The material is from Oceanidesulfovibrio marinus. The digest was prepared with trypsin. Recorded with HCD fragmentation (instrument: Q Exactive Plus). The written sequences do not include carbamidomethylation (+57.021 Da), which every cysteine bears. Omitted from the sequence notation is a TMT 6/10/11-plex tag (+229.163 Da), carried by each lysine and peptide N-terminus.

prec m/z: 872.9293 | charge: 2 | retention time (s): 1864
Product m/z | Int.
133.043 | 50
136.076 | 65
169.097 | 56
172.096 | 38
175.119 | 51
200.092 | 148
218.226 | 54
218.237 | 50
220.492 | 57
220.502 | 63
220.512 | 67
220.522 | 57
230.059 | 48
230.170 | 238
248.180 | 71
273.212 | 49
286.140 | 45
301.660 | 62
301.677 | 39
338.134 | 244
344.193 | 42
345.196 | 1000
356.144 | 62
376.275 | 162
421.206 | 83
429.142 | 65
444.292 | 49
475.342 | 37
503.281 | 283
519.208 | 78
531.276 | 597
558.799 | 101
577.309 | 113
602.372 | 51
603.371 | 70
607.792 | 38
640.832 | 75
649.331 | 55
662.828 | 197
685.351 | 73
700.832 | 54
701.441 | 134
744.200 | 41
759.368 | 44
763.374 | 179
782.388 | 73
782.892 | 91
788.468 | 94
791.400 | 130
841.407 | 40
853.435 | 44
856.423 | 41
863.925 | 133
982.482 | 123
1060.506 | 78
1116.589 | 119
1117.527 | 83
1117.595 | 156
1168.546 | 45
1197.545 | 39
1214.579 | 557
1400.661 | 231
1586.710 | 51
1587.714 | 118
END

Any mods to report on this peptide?
No, none.

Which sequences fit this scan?
1. DWPGPAEGERPAAY, high, 99%

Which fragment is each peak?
{"345.196": "b1", "531.276": "b2", "1214.579": "y12", "503.281": "a2", "230.170": "intact tag", "1400.661": "y13", "662.828": "b10²⁺", "763.374": "y7", "863.925": "prec-H2O²⁺", "982.482": "b7", "577.309": "y5", "421.206": "y4", "1117.527": "y11", "1060.506": "y10", "685.351": "b4", "136.076": "Imm-Y", "169.097": "internal-PA", "700.832": "y13²⁺", "1168.546": "b9", "853.435": "b6", "1197.545": "y12-NH3", "607.792": "y12²⁺"}

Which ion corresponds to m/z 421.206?
Ion: y4. m/z: 421.206. Corresponds to the last 4 residues (PAAY), charge 1+.